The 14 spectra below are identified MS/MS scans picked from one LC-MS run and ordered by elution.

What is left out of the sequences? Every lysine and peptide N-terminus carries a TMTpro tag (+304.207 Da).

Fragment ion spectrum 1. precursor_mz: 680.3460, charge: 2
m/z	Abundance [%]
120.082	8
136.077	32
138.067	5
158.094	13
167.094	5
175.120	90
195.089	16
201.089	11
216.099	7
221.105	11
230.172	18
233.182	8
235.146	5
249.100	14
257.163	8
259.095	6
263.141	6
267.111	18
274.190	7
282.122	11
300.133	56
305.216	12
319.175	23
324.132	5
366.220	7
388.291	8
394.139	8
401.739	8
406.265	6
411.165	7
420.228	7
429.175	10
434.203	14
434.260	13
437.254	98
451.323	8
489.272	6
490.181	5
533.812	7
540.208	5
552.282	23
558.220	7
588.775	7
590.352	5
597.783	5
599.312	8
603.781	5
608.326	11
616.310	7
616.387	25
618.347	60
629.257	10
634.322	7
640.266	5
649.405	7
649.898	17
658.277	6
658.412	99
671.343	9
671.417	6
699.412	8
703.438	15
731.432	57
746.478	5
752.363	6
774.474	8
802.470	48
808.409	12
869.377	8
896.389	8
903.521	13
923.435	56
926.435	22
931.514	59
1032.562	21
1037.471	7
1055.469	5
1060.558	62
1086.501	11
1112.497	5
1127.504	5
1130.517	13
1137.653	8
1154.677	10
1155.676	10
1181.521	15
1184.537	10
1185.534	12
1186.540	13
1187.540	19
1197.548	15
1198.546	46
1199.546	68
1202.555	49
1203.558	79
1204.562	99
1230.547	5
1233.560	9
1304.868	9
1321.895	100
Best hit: ESSAEDYVR (high)
Elemental formula: C51[13C]7H91N13[15N]2O22; Mass error: +10.0 ppm; Measured neutral mass: 1358.677 Da
Assigned peaks: 136.077 imm Y, 158.094 y1-NH3, 175.120 y1, 257.163 y2-NH3, 274.190 y2, 305.216 intact tag, 406.265 a1, 420.228 y3-NH3, 434.260 b1, 437.254 y3, 552.282 y4, 608.326 b3, 671.343 parent-H2O++, 752.363 y6, 808.409 b5, 923.435 b6, 926.435 y8, 1086.501 b7

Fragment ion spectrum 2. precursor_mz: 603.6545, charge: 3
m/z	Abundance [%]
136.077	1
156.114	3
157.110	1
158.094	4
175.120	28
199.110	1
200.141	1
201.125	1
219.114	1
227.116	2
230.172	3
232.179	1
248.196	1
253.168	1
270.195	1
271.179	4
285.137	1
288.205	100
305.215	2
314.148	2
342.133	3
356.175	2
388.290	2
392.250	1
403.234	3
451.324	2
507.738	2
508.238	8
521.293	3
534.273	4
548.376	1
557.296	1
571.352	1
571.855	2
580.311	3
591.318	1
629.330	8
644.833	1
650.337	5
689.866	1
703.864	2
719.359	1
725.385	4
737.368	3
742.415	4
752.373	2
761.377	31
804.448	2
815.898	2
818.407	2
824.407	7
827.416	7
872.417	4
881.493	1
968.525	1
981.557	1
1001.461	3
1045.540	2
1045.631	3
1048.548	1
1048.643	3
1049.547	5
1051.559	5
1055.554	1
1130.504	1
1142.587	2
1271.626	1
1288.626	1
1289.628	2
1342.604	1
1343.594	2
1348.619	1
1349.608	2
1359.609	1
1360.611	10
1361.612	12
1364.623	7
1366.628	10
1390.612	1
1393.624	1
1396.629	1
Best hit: SEESSSRLPEDIR (high)
Elemental formula: C68[13C]7H126N20[15N]2O29; Mass error: +9.9 ppm; Measured neutral mass: 1807.942 Da
Assigned peaks: 157.110 y1-H2O, 158.094 y1-NH3, 175.120 y1, 270.195 y2-H2O, 271.179 y2-NH3, 288.205 y2, 305.215 intact tag, 342.133 int PED, 392.250 b1, 403.234 y3, 521.293 b2, 534.273 b7++, 580.311 y10++, 629.330 y5, 644.833 y11++, 650.337 b3, 703.864 b10++, 719.359 b4-H2O, 725.385 y6-NH3, 737.368 b4, 742.415 y6, 752.373 b11-H2O++, 761.377 b11++, 824.407 b5, 881.493 y7-NH3, 968.525 y8-NH3, 1055.554 y9-NH3, 1142.587 y10-NH3, 1271.626 y11-NH3

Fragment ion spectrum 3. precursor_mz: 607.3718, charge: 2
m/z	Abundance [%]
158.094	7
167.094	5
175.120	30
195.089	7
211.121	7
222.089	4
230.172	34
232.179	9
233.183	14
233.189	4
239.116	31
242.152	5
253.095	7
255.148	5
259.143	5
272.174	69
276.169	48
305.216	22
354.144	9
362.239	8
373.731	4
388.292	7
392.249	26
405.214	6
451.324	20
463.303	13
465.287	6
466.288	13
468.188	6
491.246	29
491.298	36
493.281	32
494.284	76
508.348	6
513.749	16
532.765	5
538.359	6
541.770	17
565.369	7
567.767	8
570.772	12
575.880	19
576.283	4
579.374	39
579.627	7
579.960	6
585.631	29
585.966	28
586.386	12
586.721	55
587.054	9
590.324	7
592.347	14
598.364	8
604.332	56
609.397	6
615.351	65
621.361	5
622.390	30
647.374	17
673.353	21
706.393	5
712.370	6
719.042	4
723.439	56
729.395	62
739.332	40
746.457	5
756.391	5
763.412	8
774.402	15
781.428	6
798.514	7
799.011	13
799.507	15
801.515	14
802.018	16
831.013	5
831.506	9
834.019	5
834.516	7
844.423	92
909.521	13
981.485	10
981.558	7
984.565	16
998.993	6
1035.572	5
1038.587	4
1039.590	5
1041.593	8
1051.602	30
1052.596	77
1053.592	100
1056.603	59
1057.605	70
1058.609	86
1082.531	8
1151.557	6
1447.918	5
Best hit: MVGGGGK (fairly high)
Elemental formula: C40[13C]14H94N10[15N]4O14S; Mass error: +11.9 ppm; Measured neutral mass: 1212.729 Da
Assigned peaks: 305.216 intact tag, 451.324 y1, 508.348 y2, 565.369 y3, 592.347 b3, 598.364 parent-H2O++, 622.390 y4, 706.393 b5, 763.412 b6

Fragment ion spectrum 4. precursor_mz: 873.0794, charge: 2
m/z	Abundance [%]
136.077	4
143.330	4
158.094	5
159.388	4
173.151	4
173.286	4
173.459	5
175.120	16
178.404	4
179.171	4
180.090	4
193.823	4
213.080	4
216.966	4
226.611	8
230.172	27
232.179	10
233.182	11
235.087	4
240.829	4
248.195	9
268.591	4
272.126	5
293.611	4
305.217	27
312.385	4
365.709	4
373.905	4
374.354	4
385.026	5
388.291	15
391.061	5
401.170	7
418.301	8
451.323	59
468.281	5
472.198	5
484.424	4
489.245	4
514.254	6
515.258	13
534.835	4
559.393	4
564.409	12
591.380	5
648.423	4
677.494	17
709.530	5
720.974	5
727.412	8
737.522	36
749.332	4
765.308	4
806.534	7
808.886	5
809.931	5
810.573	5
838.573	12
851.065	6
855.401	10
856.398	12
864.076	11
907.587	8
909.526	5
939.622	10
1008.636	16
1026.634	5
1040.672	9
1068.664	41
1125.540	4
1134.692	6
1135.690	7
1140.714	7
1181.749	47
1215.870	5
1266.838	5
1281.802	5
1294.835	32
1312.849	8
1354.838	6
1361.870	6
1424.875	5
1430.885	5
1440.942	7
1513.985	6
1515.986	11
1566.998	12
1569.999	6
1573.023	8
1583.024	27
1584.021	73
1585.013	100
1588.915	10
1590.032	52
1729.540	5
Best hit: KTTELIK (fairly high) / KTTEILK (very low)
The sequence fits with Ile and with Leu.
Elemental formula: C61[13C]21H144N12[15N]6O21; Mass error: +9.3 ppm; Measured neutral mass: 1744.144 Da
Assigned peaks (top candidate): 305.217 intact tag, 451.323 y1, 534.835 b4++, 564.409 y2, 591.380 b5++, 677.494 y3, 709.530 a1, 737.522 b1, 806.534 y4, 810.573 a2, 838.573 b2, 864.076 parent-H2O++, 907.587 y5, 939.622 b3, 1008.636 y6, 1040.672 a4, 1068.664 b4, 1181.749 b5, 1266.838 a6, 1294.835 b6

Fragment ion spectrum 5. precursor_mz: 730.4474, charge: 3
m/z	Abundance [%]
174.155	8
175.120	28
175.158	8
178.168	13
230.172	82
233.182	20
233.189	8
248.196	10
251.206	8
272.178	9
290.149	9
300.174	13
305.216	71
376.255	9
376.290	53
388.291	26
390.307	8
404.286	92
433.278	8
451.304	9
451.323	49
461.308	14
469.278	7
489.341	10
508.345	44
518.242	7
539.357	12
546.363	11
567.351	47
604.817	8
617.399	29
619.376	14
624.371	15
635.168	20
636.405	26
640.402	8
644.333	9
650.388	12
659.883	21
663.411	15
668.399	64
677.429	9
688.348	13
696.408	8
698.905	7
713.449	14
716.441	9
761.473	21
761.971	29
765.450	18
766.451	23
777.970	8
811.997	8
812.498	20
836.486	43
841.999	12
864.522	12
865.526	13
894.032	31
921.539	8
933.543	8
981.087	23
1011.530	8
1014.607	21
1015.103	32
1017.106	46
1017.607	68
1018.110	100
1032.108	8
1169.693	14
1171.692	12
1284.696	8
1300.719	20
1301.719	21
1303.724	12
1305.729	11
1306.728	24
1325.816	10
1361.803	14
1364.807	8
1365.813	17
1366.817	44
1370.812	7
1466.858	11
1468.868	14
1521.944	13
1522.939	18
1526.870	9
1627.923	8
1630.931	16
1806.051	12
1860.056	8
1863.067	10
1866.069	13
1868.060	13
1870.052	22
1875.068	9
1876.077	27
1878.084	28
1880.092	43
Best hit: VYTPVGKAEQGK (high)
Elemental formula: C81[13C]21H168N18[15N]6O27; Mass error: +7.6 ppm; Measured neutral mass: 2188.320 Da
Assigned peaks: 305.216 intact tag, 376.290 a1, 404.286 b1, 451.323 y1, 508.345 y2, 539.357 a2, 567.351 b2, 619.376 y3-NH3, 636.405 y3, 640.402 a3, 650.388 b3-H2O, 663.411 y7++, 668.399 b3, 677.429 b7++, 761.473 y9++, 761.971 y9++ iso1, 765.450 b4, 811.997 y10++, 836.486 y5, 864.522 b5, 921.539 b6, 1325.816 y7, 1521.944 y9, 1522.939 y9 iso1

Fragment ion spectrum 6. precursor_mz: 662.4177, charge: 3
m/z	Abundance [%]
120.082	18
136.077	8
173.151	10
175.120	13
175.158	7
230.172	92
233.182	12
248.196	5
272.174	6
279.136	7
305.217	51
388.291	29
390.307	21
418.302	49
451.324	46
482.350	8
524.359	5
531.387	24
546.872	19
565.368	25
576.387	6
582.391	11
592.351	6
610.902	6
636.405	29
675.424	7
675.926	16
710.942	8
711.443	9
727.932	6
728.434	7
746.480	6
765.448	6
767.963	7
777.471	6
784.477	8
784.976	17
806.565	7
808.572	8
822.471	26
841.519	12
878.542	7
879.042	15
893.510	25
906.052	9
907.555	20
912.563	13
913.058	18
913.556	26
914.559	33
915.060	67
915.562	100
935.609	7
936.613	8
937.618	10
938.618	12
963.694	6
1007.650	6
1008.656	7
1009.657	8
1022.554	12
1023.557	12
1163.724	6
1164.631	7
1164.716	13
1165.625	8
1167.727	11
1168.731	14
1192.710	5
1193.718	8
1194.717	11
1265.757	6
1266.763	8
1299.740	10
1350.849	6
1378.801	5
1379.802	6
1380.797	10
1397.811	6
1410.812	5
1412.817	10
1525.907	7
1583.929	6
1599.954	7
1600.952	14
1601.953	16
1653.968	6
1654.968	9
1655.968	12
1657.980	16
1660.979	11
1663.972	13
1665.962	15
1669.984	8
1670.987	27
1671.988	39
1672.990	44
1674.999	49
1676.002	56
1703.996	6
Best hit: LLKEAGEANK (high)
Elemental formula: C70[13C]21H156N16[15N]6O25; Mass error: +8.8 ppm; Measured neutral mass: 1984.231 Da
Assigned peaks: 305.217 intact tag, 390.307 a1, 418.302 b1, 451.324 y1, 482.350 b3++, 531.387 b2, 546.872 b4++, 565.368 y2, 582.391 b5++, 610.902 b6++, 636.405 y3, 675.424 b7++, 710.942 b8++, 711.443 b8++ iso1, 727.932 y8++, 728.434 y8++ iso1, 746.480 int LKEA, 765.448 y4, 767.963 b9++, 784.477 y9++, 822.471 y5, 893.510 y6, 963.694 b3, 1022.554 y7, 1023.557 y7 iso1

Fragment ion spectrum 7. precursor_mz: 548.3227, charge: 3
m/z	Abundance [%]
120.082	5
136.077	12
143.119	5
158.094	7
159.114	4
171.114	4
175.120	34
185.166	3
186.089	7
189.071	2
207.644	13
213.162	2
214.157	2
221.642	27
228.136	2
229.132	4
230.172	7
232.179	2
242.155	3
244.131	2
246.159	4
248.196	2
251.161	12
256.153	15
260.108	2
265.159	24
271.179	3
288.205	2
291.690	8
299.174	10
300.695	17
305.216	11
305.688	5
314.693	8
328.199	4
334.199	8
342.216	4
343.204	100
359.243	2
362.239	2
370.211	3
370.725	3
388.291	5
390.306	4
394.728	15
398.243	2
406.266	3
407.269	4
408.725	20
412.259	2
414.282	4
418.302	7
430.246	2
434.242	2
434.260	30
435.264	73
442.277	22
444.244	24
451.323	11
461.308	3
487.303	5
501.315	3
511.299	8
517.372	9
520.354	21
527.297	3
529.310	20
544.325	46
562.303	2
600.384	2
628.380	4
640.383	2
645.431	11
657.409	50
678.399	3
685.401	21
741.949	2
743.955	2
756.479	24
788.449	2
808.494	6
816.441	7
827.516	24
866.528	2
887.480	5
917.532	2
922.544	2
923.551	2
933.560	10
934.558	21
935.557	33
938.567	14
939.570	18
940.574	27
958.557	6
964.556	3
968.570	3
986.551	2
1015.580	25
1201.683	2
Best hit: HSVGMAVLGQIAR (high)
Elemental formula: C65[13C]7H124N20[15N]2O19S; Mass error: +9.3 ppm; Measured neutral mass: 1641.946 Da
Assigned peaks: 143.119 int AV-CO, 158.094 y1-NH3, 171.114 int AV, 175.120 y1, 185.166 int VL-CO, 186.089 int GQ, 189.071 int GM, 213.162 int VL, 221.642 b1++, 229.132 y2-NH3, 244.131 int SVG, 246.159 y2, 256.153 b2-H2O++, 260.108 int GMA, 265.159 b2++, 299.174 int LGQ, 305.216 intact tag, 305.688 b3-H2O++, 314.693 b3++, 334.199 b4-H2O++, 342.216 y3-NH3, 343.204 b4++, 359.243 y3, 370.211 int GQIA, 398.243 int VLGQ, 408.725 b5++, 412.259 int LGQI, 414.282 a1, 442.277 b1, 444.244 b6++, 487.303 y4, 501.315 a2, 511.299 b2-H2O, 527.297 y5-NH3, 529.310 b2, 544.325 y5, 600.384 a3, 628.380 b3, 640.383 y6-NH3, 657.409 y6, 685.401 b4, 756.479 y7, 788.449 a5, 816.441 b5, 827.516 y8, 887.480 b6, 958.557 y9, 986.551 b7, 1015.580 y10, 1201.683 y12

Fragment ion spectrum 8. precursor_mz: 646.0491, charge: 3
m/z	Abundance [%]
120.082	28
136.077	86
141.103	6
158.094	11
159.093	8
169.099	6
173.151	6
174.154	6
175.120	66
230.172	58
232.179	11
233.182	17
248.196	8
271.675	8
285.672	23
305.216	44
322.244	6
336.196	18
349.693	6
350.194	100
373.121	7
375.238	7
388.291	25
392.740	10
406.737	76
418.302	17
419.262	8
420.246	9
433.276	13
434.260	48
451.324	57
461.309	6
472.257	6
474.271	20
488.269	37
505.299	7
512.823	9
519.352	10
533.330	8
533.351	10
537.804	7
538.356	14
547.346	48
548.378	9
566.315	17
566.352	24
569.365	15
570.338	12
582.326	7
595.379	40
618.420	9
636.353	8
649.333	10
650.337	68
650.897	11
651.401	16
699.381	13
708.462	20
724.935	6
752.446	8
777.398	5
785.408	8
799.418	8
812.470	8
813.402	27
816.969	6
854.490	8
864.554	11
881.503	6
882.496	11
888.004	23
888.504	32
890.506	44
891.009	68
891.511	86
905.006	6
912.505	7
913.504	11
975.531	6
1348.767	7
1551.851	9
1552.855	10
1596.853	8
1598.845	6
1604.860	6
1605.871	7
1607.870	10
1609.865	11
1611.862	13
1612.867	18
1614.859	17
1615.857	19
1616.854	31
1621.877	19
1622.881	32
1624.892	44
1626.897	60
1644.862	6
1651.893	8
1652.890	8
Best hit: EASKLYFNSLR (high)
Elemental formula: C76[13C]14H144N18[15N]4O24; Mass error: +9.3 ppm; Measured neutral mass: 1935.125 Da
Assigned peaks: 120.082 imm F, 136.077 imm Y, 158.094 y1-NH3, 175.120 y1, 305.216 intact tag, 375.238 y3, 434.260 b1, 472.257 y4-NH3, 505.299 b2, 512.823 b4++, 569.365 b5++, 636.353 y5, 650.897 b6++, 651.401 b6++ iso1, 799.418 y6, 912.505 y7

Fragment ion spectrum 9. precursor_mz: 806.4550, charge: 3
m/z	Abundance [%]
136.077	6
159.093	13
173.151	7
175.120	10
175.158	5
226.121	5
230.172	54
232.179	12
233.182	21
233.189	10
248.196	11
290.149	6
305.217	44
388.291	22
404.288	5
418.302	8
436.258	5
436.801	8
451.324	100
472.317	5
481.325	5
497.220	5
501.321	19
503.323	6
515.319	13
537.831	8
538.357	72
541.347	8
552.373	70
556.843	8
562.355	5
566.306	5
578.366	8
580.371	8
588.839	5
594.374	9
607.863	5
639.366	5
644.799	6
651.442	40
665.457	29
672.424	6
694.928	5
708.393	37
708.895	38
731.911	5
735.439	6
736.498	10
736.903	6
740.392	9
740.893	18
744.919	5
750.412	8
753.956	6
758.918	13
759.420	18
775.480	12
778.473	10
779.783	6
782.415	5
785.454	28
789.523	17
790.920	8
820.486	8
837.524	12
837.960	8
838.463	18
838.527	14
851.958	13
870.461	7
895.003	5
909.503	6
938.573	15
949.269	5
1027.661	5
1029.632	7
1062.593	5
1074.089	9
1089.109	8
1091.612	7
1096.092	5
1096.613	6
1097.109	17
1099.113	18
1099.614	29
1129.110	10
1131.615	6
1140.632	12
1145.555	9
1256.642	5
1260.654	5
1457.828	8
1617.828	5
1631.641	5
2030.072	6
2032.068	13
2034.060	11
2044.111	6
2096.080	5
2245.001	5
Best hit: KYEM(ox)TSDTWLSK (high)
Elemental formula: C90[13C]21H176N18[15N]6O32S; Mass error: +12.5 ppm; Measured neutral mass: 2416.343 Da
Assigned peaks: 136.077 imm Y, 159.093 imm W, 305.217 intact tag, 451.324 y1, 515.319 b3++, 538.357 y2, 588.839 b4++, 639.366 b5++, 651.442 y3, 740.392 b7++, 790.920 b8++, 837.524 y4, 938.573 y5, 1029.632 b3, 1140.632 y7

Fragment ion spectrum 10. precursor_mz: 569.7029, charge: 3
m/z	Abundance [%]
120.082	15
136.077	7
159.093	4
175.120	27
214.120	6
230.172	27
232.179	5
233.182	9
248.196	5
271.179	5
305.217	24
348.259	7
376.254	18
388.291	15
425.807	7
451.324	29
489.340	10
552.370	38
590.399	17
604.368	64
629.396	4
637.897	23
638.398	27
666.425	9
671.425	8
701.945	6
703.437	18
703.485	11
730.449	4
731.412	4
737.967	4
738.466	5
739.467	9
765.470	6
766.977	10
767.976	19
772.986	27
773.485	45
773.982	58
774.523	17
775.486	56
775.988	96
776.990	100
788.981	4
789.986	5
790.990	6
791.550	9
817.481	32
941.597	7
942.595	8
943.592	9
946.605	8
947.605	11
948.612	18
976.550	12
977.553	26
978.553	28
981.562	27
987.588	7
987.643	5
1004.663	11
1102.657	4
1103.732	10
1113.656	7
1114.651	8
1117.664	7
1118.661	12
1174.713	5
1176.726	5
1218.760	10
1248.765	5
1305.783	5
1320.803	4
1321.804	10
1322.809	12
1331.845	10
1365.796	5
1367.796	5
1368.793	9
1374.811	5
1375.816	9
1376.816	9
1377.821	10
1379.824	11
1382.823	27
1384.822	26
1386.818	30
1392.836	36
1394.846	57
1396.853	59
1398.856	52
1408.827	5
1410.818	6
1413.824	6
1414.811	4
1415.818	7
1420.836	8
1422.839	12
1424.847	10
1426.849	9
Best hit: ALDVNVALRK (high)
Elemental formula: C64[13C]14H137N17[15N]4O20; Mass error: +9.9 ppm; Measured neutral mass: 1706.087 Da
Assigned peaks: 305.217 intact tag, 348.259 a1, 376.254 b1, 451.324 y1, 489.340 b2, 552.370 y7++, 590.399 y2-NH3, 604.368 b3, 666.425 y9++, 703.437 b4, 703.485 y3-NH3, 774.523 y4-NH3, 791.550 y4, 817.481 b5, 987.588 b7, 987.643 y6-NH3, 1004.663 y6, 1103.732 y7, 1218.760 y8, 1331.845 y9

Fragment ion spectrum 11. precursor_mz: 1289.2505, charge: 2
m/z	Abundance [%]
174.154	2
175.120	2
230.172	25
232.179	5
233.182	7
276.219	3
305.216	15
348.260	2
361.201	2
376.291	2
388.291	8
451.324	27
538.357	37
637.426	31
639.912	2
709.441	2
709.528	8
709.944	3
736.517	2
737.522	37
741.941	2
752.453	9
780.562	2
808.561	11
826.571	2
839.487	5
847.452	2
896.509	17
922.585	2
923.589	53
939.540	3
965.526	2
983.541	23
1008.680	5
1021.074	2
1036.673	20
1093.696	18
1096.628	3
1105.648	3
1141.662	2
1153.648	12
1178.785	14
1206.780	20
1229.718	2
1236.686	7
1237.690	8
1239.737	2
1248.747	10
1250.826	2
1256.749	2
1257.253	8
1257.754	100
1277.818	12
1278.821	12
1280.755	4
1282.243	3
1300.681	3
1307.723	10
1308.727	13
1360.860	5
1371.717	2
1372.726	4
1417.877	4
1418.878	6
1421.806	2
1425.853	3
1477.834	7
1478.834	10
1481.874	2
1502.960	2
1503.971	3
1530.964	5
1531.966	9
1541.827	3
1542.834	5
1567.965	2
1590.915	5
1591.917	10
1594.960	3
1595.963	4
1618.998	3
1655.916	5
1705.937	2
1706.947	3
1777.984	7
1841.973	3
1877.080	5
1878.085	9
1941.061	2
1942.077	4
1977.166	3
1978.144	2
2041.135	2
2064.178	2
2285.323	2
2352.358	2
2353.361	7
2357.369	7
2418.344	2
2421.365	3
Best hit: KADIGIAM(ox)GISGSDVSK (high)
Elemental formula: C93[13C]21H196N22[15N]6O35S; Mass error: +7.7 ppm; Measured neutral mass: 2576.486 Da
Assigned peaks: 305.216 intact tag, 451.324 y1, 538.357 y2, 637.426 y3, 709.528 a1, 737.522 b1, 752.453 y4, 780.562 a2, 808.561 b2, 839.487 y5, 896.509 y6, 923.589 b3, 965.526 y7-H2O, 983.541 y7, 1008.680 a4, 1036.673 b4, 1093.696 b5, 1096.628 y8, 1153.648 y9, 1178.785 a6, 1206.780 b6, 1236.686 y10-CH4SO, 1237.690 y10-CH4SO iso1, 1257.253 parent-CH4SO++, 1277.818 b7, 1278.821 b7 iso1, 1300.681 y10, 1307.723 y11-CH4SO, 1308.727 y11-CH4SO iso1, 1360.860 b8-CH4SO, 1371.717 y11, 1417.877 b9-CH4SO, 1418.878 b9-CH4SO iso1, 1477.834 y13-CH4SO, 1478.834 y13-CH4SO iso1, 1481.874 b9, 1530.964 b10-CH4SO, 1531.966 b10-CH4SO iso1, 1541.827 y13, 1542.834 y13 iso1, 1590.915 y14-CH4SO, 1594.960 b10, 1595.963 b10 iso1, 1705.937 y15-CH4SO, 1706.947 y15-CH4SO iso1, 1877.080 b14-CH4SO, 1878.085 b14-CH4SO iso1, 1941.061 b14

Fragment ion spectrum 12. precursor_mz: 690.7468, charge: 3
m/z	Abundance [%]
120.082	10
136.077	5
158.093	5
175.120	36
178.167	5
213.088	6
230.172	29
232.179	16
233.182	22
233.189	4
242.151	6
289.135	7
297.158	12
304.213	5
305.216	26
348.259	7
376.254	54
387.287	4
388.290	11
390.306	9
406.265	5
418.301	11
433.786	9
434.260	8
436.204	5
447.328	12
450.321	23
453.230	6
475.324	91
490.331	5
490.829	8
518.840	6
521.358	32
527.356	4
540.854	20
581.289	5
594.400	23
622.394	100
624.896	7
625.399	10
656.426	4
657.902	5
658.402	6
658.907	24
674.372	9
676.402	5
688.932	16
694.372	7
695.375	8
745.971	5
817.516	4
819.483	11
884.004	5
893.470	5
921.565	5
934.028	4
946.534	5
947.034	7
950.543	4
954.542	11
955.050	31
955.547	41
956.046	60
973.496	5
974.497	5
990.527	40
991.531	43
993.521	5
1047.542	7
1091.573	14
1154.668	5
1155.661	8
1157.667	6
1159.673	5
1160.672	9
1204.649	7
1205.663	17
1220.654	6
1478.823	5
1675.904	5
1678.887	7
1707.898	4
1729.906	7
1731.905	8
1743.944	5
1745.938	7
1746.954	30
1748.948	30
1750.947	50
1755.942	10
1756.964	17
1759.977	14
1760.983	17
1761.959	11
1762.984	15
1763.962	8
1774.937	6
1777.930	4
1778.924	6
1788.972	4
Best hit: EKLTPAQLQFMR (high)
Elemental formula: C81[13C]14H158N20[15N]4O24S; Mass error: +11.2 ppm; Measured neutral mass: 2069.219 Da
Assigned peaks: 120.082 imm F, 158.093 y1-NH3, 175.120 y1, 289.135 y2-NH3, 305.216 intact tag, 406.265 a1, 433.786 b2++, 434.260 b1, 436.204 y3-NH3, 453.230 y3, 490.331 b3++, 540.854 b4++, 581.289 y4, 624.896 b6++, 625.399 b6++ iso1, 688.932 b7++, 694.372 y5, 893.470 y7, 973.496 y8-NH3, 974.497 y8-NH3 iso1, 990.527 y8, 991.531 y8 iso1, 1091.573 y9, 1204.649 y10

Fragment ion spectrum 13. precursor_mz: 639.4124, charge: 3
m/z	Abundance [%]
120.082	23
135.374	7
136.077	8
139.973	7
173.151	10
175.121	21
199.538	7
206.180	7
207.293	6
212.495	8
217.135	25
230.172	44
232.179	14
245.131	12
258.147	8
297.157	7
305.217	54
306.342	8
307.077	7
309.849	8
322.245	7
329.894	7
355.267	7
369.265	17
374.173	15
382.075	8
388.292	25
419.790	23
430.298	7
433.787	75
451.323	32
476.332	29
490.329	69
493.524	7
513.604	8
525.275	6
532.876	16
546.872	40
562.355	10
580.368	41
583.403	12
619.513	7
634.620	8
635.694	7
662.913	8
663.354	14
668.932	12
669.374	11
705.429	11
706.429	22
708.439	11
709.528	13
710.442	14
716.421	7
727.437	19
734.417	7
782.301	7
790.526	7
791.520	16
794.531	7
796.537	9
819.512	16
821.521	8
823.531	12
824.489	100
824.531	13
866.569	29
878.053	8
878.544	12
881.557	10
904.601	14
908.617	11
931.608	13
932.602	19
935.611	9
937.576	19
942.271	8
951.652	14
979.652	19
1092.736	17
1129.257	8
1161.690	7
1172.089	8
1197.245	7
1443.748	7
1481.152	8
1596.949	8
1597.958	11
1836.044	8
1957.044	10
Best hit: KEILPFEK (high)
Elemental formula: C72[13C]21H153N13[15N]6O22; Mass error: +9.9 ppm; Measured neutral mass: 1915.215 Da
Assigned peaks: 120.082 imm F, 305.217 intact tag, 369.265 b1++, 374.173 int PFE, 433.787 b2++, 451.323 y1, 490.329 b3++, 546.872 b4++, 562.355 y2-H2O, 580.368 y2, 668.932 b6++, 709.528 a1, 727.437 y3, 824.489 y4, 866.569 b2, 937.576 y5, 951.652 a3, 979.652 b3, 1092.736 b4, 1161.690 y7-H2O

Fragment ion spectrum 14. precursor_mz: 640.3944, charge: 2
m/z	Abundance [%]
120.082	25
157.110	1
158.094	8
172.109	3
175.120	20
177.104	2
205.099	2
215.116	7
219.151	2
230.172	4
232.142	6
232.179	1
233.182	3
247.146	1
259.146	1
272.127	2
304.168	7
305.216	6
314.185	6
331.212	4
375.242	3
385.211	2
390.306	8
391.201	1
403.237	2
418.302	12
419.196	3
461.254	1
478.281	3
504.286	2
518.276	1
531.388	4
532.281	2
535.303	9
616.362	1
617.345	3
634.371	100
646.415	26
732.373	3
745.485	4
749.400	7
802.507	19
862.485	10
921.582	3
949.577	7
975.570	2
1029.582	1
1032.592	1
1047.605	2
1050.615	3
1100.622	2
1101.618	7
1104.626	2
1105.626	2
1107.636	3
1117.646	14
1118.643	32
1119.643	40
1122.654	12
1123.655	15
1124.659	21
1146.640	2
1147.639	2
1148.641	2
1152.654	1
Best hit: ILDVGFVGR (high)
Elemental formula: C53[13C]7H99N13[15N]2O15; Mass error: +9.5 ppm; Measured neutral mass: 1278.774 Da
Assigned peaks: 120.082 imm F, 157.110 y1-H2O, 158.094 y1-NH3, 175.120 y1, 177.104 int GF-CO, 205.099 int GF, 215.116 y2-NH3, 219.151 int FV-CO, 232.142 y2, 247.146 int FV, 272.127 int DVG, 304.168 int VGF, 305.216 intact tag, 314.185 y3-NH3, 331.212 y3, 385.211 int LDVG, 390.306 a1, 403.237 int VGFV, 418.302 b1, 419.196 int DVGF, 461.254 y4-NH3, 478.281 y4, 518.276 y5-NH3, 531.388 b2, 535.303 y5, 617.345 y6-NH3, 634.371 y6, 646.415 b3, 732.373 y7-NH3, 745.485 b4, 749.400 y7, 802.507 b5, 862.485 y8, 921.582 a6, 949.577 b6

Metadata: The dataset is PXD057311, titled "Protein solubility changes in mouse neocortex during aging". The sample under study is from Mus musculus. The study examines how protein solubility changes in mouse neocortex during aging, profiling the insoluble proteome (insolubilome) as a readout of proteostasis. Neocortex tissue fractions from mice of different ages were labelled with 18-plex TMT, pooled and fractionated, so every run contains all conditions. Conditions of this sample: run type: fraction series; material: neocortex; fraction: basic pH fraction 20. Protease used: trypsin. Acquired on Orbitrap Exploris 480 with HCD.